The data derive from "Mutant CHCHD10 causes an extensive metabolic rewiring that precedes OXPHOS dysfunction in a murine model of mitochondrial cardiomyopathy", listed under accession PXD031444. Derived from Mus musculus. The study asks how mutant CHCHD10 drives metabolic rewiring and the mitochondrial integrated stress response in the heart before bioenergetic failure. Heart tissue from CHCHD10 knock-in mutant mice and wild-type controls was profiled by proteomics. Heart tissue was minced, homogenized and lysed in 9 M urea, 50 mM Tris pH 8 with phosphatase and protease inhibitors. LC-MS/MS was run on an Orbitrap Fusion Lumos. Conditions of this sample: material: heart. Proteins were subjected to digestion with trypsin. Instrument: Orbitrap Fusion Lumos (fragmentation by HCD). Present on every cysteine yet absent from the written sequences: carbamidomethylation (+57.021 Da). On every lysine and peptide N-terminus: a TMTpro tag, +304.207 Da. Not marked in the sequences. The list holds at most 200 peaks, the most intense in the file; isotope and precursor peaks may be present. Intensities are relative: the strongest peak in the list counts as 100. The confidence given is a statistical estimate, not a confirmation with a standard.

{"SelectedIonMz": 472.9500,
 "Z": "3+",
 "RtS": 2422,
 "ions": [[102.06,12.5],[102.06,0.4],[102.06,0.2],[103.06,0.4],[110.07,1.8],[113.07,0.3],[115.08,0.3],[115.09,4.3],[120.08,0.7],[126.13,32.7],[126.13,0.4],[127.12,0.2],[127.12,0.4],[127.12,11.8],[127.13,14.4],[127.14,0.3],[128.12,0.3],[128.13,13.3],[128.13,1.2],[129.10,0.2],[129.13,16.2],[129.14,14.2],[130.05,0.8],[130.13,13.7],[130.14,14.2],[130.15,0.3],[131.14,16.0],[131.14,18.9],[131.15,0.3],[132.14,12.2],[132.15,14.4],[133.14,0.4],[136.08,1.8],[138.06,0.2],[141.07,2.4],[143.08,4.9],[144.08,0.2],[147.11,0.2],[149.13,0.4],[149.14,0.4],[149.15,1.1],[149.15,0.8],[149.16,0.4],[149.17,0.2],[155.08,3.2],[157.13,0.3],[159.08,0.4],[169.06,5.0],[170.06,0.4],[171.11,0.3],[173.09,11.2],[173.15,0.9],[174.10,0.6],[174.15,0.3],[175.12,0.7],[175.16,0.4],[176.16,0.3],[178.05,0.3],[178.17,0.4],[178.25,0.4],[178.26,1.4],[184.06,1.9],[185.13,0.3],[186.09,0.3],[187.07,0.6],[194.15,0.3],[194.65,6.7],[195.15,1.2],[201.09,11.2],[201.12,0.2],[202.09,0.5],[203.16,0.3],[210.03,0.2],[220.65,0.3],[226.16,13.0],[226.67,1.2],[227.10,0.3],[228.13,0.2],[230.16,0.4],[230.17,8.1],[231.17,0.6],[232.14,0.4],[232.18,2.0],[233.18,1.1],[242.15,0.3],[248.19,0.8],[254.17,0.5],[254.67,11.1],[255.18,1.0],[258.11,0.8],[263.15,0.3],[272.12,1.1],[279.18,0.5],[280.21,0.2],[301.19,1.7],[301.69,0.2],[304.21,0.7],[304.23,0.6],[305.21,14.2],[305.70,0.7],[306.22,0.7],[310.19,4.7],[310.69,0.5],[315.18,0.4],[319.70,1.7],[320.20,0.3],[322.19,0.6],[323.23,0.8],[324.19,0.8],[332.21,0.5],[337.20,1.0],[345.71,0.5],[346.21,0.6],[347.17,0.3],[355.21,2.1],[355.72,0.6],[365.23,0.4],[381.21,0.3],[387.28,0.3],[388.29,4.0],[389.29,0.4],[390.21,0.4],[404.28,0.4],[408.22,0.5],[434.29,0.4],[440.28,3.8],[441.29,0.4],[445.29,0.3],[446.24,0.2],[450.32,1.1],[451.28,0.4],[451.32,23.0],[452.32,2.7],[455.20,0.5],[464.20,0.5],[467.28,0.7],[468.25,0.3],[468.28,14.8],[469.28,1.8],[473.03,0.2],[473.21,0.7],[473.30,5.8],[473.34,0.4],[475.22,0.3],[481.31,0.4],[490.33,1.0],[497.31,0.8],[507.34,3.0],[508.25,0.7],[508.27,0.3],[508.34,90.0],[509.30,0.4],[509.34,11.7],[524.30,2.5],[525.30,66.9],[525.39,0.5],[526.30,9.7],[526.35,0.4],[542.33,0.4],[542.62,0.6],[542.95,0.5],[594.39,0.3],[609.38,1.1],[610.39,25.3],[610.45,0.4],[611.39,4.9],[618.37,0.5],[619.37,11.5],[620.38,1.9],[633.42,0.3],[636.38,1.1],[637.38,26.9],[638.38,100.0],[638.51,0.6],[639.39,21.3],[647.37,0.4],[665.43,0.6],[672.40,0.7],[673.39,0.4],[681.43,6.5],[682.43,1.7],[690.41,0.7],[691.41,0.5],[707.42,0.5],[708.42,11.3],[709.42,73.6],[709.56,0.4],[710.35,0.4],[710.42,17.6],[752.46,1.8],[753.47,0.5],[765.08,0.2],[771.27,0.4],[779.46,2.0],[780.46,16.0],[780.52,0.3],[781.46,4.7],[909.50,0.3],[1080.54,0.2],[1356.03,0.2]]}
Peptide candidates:
  YGLAAEGK	0.99
Modifications: only the fixed ones; Theoretical neutral mass: 1415.8270 Da; Precursor error: +0.9 ppm; Cleavages seen: 7 of 7; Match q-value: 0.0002; Neutral mass: 1415.828 Da; Order not shown by the fragments: none
Assignments:
451.32  y1
226.16  y1++
508.34  y2
254.67  y2++
637.38  y3
708.42  y4
779.46  y5
468.28  b1
525.30  b2
638.38  b3
709.42  b4
780.46  b5
909.50  b6
434.29  y1-NH3
490.33  y2-H2O
619.37  y3-H2O
310.19  y3-H2O++
690.41  y4-H2O
345.71  y4-H2O++
440.28  a1
497.31  a2
610.39  a3
681.43  a4
752.46  a5
467.28  parent-NH3+++
115.09  int AA-CO
143.08  int AA
157.13  int LA-CO
159.08  int EG-CO
169.06  int EG-H2O
171.11  int GL
173.09  int AE-CO
185.13  int LA
187.07  int EG
201.09  int AE
242.15  int GLA
258.11  int AEG
272.12  int AAE
102.06  imm E
136.08  imm Y
305.21  cleaved tag
126.13  reporter
126.13  reporter
127.12  reporter
127.12  reporter
127.13  reporter
127.14  reporter
128.12  reporter
128.13  reporter
128.13  reporter
129.13  reporter
129.14  reporter
130.13  reporter
130.14  reporter
130.15  reporter
131.14  reporter
131.14  reporter
131.15  reporter
132.14  reporter
132.15  reporter
133.14  reporter
103.06  imm E 13C
144.08  int AA 13C
170.06  int EG-H2O 13C
174.10  int AE-CO 13C
202.09  int AE 13C
226.67  y1++ 13C
255.18  y2++ 13C
306.22  cleaved tag 13C
310.69  y3-H2O++ 13C
441.29  a1 13C
452.32  y1 13C
469.28  b1 13C
509.34  y2 13C
526.30  b2 13C
611.39  a3 13C
620.38  y3-H2O 13C
639.39  b3 13C
682.43  a4 13C
691.41  y4-H2O 13C
710.42  b4 13C
753.47  a5 13C
781.46  b5 13C